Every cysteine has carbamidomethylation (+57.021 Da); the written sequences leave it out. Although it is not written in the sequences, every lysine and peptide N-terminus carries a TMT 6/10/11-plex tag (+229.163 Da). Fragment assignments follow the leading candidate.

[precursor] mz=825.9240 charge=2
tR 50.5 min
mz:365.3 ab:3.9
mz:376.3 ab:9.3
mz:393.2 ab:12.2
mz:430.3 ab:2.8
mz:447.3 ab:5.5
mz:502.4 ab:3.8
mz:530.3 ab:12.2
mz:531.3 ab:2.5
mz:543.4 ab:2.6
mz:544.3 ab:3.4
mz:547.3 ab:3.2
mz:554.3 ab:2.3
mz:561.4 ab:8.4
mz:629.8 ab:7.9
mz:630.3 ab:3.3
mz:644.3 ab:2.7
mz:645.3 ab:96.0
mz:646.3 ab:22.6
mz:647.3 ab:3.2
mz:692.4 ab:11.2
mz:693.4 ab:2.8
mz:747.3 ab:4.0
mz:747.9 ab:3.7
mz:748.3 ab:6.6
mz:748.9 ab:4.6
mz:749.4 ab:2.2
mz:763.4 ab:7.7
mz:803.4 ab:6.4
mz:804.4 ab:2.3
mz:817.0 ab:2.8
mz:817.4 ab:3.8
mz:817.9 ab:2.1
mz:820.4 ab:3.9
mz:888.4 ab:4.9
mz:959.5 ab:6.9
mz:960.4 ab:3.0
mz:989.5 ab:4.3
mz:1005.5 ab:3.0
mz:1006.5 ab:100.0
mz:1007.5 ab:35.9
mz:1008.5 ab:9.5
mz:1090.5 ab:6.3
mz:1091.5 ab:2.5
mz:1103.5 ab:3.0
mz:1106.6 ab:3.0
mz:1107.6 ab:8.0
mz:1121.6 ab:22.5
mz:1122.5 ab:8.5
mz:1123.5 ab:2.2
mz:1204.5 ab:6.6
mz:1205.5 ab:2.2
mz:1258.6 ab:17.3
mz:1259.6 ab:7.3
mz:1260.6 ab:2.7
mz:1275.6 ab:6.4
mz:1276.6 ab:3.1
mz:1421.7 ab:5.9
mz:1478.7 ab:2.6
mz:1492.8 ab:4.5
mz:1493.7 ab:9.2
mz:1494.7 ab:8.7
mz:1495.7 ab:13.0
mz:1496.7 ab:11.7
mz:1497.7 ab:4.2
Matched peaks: 376.3 y1, 447.3 y2, 561.4 y3, 692.4 y4, 763.4 y5, 820.4 y6, 1006.5 y7, 1121.6 y8, 1258.6 y9, 393.2 b1, 530.3 b2, 645.3 b3, 888.4 b5, 959.5 b6, 1090.5 b7, 1204.5 b8, 1275.6 b9, 430.3 y2-NH3, 543.4 y3-H2O, 544.3 y3-NH3, 989.5 y7-NH3, 1103.5 y8-H2O, 365.3 a1, 502.4 a2, 817.0 parent-H2O++, 531.3 b2 iso1, 646.3 b3 iso1, 693.4 y4 iso1, 960.4 b6 iso1, 1007.5 y7 iso1, 1091.5 b7 iso1, 1122.5 y8 iso1, 1205.5 b8 iso1, 1259.6 y9 iso1, 1276.6 b9 iso1
Proposed peptides: {"YHDWGAMNAK": "confident, 99%"}
PTMs: only the fixed ones | Cleavages seen: 9 of 9 | Protein match: Gamma-crystallin D (CRYGD, P08209) | Position in protein: 154-163 | Protein's organism: Bos taurus | Precursor neutral mass: 1649.833 Da | Order taken from the database: none

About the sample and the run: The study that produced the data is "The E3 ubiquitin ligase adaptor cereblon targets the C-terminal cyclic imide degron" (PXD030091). Organisms in this study: Homo sapiens and Bos taurus. Sample conditions: material: eye lens; extract: tryptic peptides, high-pH reversed-phase fraction; fraction: 4. The peptides come from proteins digested with trypsin. The peptide ions were fragmented by CID; the mass spectrometer was Orbitrap Fusion Lumos. Fragment masses are of low resolution, good to about 0.5 m/z.